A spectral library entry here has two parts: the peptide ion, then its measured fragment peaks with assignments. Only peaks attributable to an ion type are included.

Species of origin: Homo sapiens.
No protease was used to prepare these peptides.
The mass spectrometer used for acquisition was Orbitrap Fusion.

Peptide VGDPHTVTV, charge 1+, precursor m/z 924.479
207.124	17	internal-PH-CO
219.134	5	y2
221.103	5	internal-HT-H2O
235.119	100	internal-PH
239.114	9	internal-HT
272.124	8	b3
318.156	13	internal-PHT-H2O
336.167	18	internal-PHT
435.235	8	internal-PHTV
478.241	8	a5
506.235	15	b5
536.283	9	internal-PHTVT
538.298	5	y5-H2O
556.308	4	y5
579.290	4	a6
589.274	18	b6-H2O
607.284	23	b6
635.351	22	y6-H2O
653.362	74	y6
678.358	5	a7
688.341	28	b7-H2O
706.352	47	b7
789.389	7	b8-H2O
807.399	15	b8
906.464	11	precursor-H2O
Estimated confidence: 99%

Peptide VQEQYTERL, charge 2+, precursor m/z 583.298
211.108	2	b2-NH3
228.135	5	b2
271.176	1	y2-NH3
288.203	1	y2
357.177	1	b3
417.246	1	y3
518.294	4	y4
524.758	2	y8-H2O++
533.764	1	y8++
574.785	2	precursor-NH3++
681.357	7	y5
809.415	7	y6
920.447	1	y7-H2O
938.459	31	y7
1049.490	5	y8-NH3
1066.521	1	y8
1165.586	100	precursor
Estimated confidence: 99%

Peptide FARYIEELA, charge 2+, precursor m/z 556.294
84.044	6	immonium E-H2O
86.096	35	immonium L/I
90.055	2	y1
102.055	5	immonium E
120.081	8	immonium F
136.076	4	immonium Y
203.139	7	y2
243.134	5	internal-IE
358.188	4	b3-NH3
375.214	6	b3
538.279	4	b4
623.367	9	a5
651.362	9	b5
752.409	11	a6
780.404	26	b6
875.463	5	y7-H2O
881.450	23	a7
891.436	3	b7-H2O
909.446	100	b7
994.530	18	a8
1004.519	3	b8-H2O
1022.529	58	b8
1111.578	80	precursor
Estimated confidence: 99%